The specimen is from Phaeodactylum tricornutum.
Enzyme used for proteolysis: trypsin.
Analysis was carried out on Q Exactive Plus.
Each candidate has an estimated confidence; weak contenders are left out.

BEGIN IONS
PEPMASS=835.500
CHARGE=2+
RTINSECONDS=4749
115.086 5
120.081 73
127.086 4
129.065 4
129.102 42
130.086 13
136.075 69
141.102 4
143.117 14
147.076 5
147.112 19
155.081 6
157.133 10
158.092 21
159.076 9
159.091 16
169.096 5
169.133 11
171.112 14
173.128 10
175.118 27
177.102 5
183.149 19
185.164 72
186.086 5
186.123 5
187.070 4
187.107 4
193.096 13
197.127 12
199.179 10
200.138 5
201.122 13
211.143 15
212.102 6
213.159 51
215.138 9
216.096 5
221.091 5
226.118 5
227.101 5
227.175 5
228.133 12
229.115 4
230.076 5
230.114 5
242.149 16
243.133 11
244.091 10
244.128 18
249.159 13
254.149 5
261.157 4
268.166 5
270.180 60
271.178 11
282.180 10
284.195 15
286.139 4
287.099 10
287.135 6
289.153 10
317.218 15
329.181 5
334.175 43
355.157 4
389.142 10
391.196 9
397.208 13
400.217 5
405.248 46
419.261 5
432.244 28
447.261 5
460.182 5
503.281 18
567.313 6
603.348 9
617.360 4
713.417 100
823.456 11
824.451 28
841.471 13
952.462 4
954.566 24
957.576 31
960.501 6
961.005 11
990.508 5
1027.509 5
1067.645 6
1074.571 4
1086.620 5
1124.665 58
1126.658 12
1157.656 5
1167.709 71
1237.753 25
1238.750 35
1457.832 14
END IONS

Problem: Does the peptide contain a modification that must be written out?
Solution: No.

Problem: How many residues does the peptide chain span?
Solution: 16 residues in total.

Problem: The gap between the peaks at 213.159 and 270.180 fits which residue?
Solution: Observed 57.021, residue mass 57.021, matched to glycine (G).

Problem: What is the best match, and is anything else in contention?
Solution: VIGYIGLLQPLADGLK, 99%

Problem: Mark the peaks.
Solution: 129.102 y1-H2O; 130.086 y1-NH3; 136.075 Imm-Y; 143.117 internal-IG-CO; 147.112 y1; 159.076 internal-AD-CO; 171.112 internal-IG; 183.149 internal-PL-CO; 185.164 a2; 187.070 internal-AD; 193.096 internal-GY-CO; 199.179 internal-LL-CO; 211.143 internal-PL; 213.159 b2; 221.091 internal-GY; 226.118 internal-QP; 227.175 internal-LL; 242.149 internal-LQ; 244.091 internal-ADG; 270.180 b3; 282.180 internal-PLA; 284.195 internal-IGL; 286.139 internal-DGL; 317.218 y3; 334.175 internal-IGY; 391.196 internal-GYIG; 397.208 internal-PLAD; 432.244 y4; 447.261 internal-IGYI; 503.281 y5; 567.313 internal-PLADGL; 603.348 b6; 713.417 y7; 824.451 y8-NH3; 841.471 y8; 954.566 y9; 957.576 b9; 1067.645 y10; 1124.665 y11; 1167.709 b11; 1237.753 y12; 1238.750 b12; 1457.832 y14

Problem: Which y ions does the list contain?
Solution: y1, y3, y4, y5, y7, y8, y9, y10, y11, y12 and y14.

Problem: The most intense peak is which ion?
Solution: At m/z 713.417: y7, corresponding to the last 7 residues (PLADGLK), charge 1+.

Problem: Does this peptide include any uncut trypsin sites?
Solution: None present.